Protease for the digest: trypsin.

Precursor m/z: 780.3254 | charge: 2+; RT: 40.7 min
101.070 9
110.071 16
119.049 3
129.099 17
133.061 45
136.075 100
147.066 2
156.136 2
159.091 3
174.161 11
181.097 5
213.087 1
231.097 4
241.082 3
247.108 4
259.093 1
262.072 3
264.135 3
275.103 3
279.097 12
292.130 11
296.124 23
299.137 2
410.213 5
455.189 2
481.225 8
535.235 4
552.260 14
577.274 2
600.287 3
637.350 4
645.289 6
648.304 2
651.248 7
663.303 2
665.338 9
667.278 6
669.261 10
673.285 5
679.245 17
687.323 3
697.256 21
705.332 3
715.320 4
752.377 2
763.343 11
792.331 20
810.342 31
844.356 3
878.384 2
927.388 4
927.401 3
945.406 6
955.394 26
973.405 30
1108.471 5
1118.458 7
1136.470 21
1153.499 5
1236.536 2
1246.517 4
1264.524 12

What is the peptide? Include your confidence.
EEDWHLYYQYN, confident

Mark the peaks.
  101.07 immonium Q
  110.07 immonium H
  133.06 y1
  136.08 immonium Y
  159.09 immonium W
  231.10 a2
  241.08 b2-H2O
  259.09 b2
  264.14 YQ-CO internal
  279.10 y2-NH3
  292.13 YQ internal
  296.12 y2
  455.19 YYQ internal
  552.26 DWHL internal
  577.27 HLYY internal
  669.26 a5
  679.25 b5-H2O
  697.26 b5
  792.33 b6-H2O
  810.34 b6
  945.41 a7
  955.39 b7-H2O
  973.41 b7
  1108.47 a8
  1118.46 b8-H2O
  1136.47 b8
  1236.54 a9
  1246.52 b9-H2O
  1264.52 b9

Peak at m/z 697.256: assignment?
At m/z 697.256 the ion is b5, which denotes the first 5 residues (EEDWH), charge 1+.

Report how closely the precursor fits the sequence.
The calculated m/z is 780.3255, so the error is -0.1 ppm.

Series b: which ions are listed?
b2, b5, b6, b7, b8 and b9.